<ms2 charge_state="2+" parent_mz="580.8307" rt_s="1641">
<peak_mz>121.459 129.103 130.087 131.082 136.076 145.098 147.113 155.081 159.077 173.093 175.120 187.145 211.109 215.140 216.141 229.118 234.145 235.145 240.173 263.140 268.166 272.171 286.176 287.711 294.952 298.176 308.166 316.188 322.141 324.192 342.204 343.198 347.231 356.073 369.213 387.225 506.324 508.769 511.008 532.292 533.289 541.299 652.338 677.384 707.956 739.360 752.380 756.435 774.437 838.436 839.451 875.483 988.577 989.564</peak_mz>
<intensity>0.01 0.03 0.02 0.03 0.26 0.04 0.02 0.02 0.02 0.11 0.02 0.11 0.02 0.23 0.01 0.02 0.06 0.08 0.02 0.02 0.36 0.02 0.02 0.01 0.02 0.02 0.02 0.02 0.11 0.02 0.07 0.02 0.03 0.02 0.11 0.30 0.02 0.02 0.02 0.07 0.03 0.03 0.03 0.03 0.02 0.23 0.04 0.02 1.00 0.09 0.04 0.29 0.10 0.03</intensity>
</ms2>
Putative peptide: ATITPSGSVISK, very strong
PTMs: none
Monoisotopic mass: 1159.6449 Da
Matched intensity: 67%
Cleavages seen: 7 of 11
Protein: C-type lectin domain family 14 member A (CLEC14A, Q86T13)
Observed mass: 1159.647 Da
Residues the ladder does not order: A1-T2, S6-V9
Assigned peaks: 774.437 -> y8; 268.166 -> b3-18; 387.225 -> b4; 875.483 -> y9; 215.140 -> int TI; 187.145 -> int TI-28; 173.093 -> b2; 369.213 -> b4-18; 988.577 -> y10; 234.145 -> y2; 145.098 -> a2; 347.231 -> y3; 129.103 -> y1-18; 541.299 -> int PSGSVI; 677.384 -> y7; 147.113 -> y1; 286.176 -> b3; 316.188 -> int TIT; 130.087 -> y1-17; 298.176 -> int TIT-18; 155.081 -> b2-18; 216.141 -> int TI+i

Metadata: Sampled organism(s): Homo sapiens. enzyme=trypsin. Fragmented using HCD.